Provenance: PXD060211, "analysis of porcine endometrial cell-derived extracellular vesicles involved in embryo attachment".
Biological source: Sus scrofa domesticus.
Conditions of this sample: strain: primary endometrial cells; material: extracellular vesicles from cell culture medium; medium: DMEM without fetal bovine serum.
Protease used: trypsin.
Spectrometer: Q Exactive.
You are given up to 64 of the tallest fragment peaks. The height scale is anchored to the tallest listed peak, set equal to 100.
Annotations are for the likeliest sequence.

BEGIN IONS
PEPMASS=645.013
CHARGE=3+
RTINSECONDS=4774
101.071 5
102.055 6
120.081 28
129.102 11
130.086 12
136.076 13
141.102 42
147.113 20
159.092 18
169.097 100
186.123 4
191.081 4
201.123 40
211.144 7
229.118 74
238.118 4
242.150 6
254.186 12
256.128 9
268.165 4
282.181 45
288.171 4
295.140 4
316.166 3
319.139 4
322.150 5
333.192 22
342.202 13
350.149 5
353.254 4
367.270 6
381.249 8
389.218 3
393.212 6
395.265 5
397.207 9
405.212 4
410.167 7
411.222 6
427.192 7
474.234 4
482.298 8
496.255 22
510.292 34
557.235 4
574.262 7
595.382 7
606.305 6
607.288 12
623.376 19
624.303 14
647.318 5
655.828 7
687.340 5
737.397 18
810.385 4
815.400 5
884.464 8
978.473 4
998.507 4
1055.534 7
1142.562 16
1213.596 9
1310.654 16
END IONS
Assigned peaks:
ion	m/z
Imm-Q	101.071
Imm-E	102.055
Imm-F	120.081
y1-18	129.102
y1-17	130.086
Imm-Y	136.076
int PA-28	141.102
y1	147.113
Imm-W	159.092
int PA	169.097
a2	201.123
int LP	211.144
b2	229.118
int PAS-18	238.118
int LQ	242.150
int PAS	256.128
int LPA	282.181
y2-17	316.166
int GNF	319.139
y2	333.192
b3	342.202
int YW	350.149
int FLQ	389.218
int LPAI	395.265
int LQY	405.212
int ELPA	411.222
int PASGN	427.192
a5	482.298
y3	496.255
b5	510.292
int PASGNF	574.262
a6	595.382
y4-18	606.305
y4-17	607.288
b6	623.376
y11-17^2+	647.318
y11^2+	655.828
y5	737.397
y6	884.464
y7	998.507
y8	1055.534
y9	1142.562
y10	1213.596
y11	1310.654
Top candidate: VELPAIPASGNFLQYWK
Estimated probability: 99%
Modified residues: none
Monoisotopic mass: 1932.0145 Da
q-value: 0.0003
Order not fixed by the main ion series: V1-E2, P4-A5, L13-Q14